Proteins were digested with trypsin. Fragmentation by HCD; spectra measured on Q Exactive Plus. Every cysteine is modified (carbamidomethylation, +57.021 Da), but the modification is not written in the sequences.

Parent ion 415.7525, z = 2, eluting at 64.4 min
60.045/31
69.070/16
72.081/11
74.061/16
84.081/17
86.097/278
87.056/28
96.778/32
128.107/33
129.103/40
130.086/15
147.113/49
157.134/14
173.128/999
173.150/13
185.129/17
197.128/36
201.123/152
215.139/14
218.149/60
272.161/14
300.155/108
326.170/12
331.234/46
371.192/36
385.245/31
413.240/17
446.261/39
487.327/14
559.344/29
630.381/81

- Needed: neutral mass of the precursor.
  With 1.00728 as the proton mass, (m/z − 1.00728) × 2 = 829.490 Da.

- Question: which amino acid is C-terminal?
  Lysine (K)

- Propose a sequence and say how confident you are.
  SIALDLAK
Confidence: almost certain

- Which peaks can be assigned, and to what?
  a2 173.13 | immonium L/I 86.10 | b2 201.12 | int ALD 300.16 | y6 630.38 | y2 218.15 | y1 147.11 | y3 331.23 | y1-H2O 129.10 | y4 446.26 | b4 385.25 | a1 60.05 | y5 559.34 | int IA 185.13 | int IALD 413.24 | immonium K-NH3 84.08 | y1-NH3 130.09 | int IA-CO 157.13 | b3 272.16

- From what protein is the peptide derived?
  3-oxoacyl-[acyl-carrier-protein] reductase FabG (fabG, P51831, Bacillus subtilis), residues 19 to 26.

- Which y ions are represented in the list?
  y1, y2, y3, y4, y5 and y6.